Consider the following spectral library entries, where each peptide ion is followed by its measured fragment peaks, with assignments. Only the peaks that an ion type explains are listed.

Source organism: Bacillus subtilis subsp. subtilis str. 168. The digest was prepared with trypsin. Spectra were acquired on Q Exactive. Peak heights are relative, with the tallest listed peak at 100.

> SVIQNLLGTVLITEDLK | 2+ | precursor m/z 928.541
101.071 / 17 Q immonium, 159.113 / 50 a2, 187.108 / 66 b2, 228.133 / 15 internal NL, 242.149 / 58 internal IQ, 243.110 / 13 internal QN, 260.196 / 23 y2, 300.189 / 17 b3, 346.123 / 12 internal TED, 356.193 / 33 internal IQN
371.231 / 12 internal LGTV, 542.295 / 15 b5, 605.312 / 25 y5, 831.483 / 16 y7, 1031.602 / 17 y9, 1088.614 / 100 y10, 1201.695 / 52 y11
Confidence: confident

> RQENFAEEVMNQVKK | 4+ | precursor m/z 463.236
102.055 / 17 E immonium, 104.053 / 11 M immonium, 120.081 / 100 F immonium, 129.103 / 33 y1-H2O, 130.087 / 17 y1-NH3, 147.113 / 24 y1, 173.093 / 10 internal AE-CO, 201.088 / 11 internal AE, 231.097 / 6 internal EE-CO, 241.081 / 5 internal EE-H2O
243.109 / 6 internal NQ, 259.092 / 11 internal EE, 275.208 / 9 y2, 285.166 / 10 b2, 374.151 / 3 internal MNQ, 414.210 / 13 b3, 473.219 / 7 internal VMNQ, 528.252 / 48 b4, 544.279 / 3 y9-NH3(2+), 616.379 / 13 y5
647.323 / 9 a5, 675.322 / 24 b5, 747.418 / 12 y6, 846.489 / 8 y7
Confidence: confident

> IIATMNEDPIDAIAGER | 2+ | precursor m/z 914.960
104.053 / 6 M immonium, 173.092 / 6 internal AT, 175.120 / 10 y1, 199.180 / 54 a2, 205.100 / 4 internal TM-CO, 227.175 / 49 b2, 233.096 / 4 internal TM, 244.093 / 7 internal NE, 246.092 / 5 internal MN, 298.213 / 16 b3
361.183 / 10 y3, 381.250 / 10 b4-H2O, 399.261 / 11 b4, 432.220 / 20 y4, 490.163 / 5 internal MNED, 616.344 / 11 y6, 941.504 / 100 y9, 1056.534 / 33 y10, 1185.583 / 9 y11, 1299.627 / 24 y12
1397.701 / 4 b13, 1602.744 / 14 y15
Confidence: confident

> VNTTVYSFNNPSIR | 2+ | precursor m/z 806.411
120.082 / 3 F immonium, 136.076 / 5 Y immonium, 173.128 / 3 internal TV-CO, 175.121 / 9 y1, 183.112 / 2 internal TV-H2O, 185.093 / 7 internal PS, 186.122 / 2 a2, 188.105 / 4 internal NT-CO, 197.092 / 5 b2-NH3, 201.125 / 3 internal TV
203.104 / 3 internal TT, 214.119 / 30 b2, 216.099 / 8 internal NT, 281.126 / 5 internal NPS-H2O, 288.204 / 2 y2, 297.157 / 8 b3-H2O, 299.136 / 7 internal NPS, 315.168 / 8 b3, 398.203 / 31 b4-H2O, 416.214 / 4 b4
455.258 / 3 y4-NH3, 472.288 / 16 y4, 497.274 / 5 b5-H2O, 586.328 / 6 y5, 700.371 / 6 y6, 847.444 / 12 y7, 934.475 / 39 y8, 1097.540 / 100 y9, 1196.613 / 24 y10, 1297.650 / 14 y11
1398.713 / 4 y12
Confidence: confident

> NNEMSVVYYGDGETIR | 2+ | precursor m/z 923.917
175.119 / 16 y1, 212.067 / 29 b2-NH3, 229.093 / 82 b2, 358.134 / 63 b3, 575.315 / 41 y5, 747.365 / 36 y7, 910.421 / 52 y8, 1073.485 / 54 y9, 1172.550 / 100 y10
Confidence: confident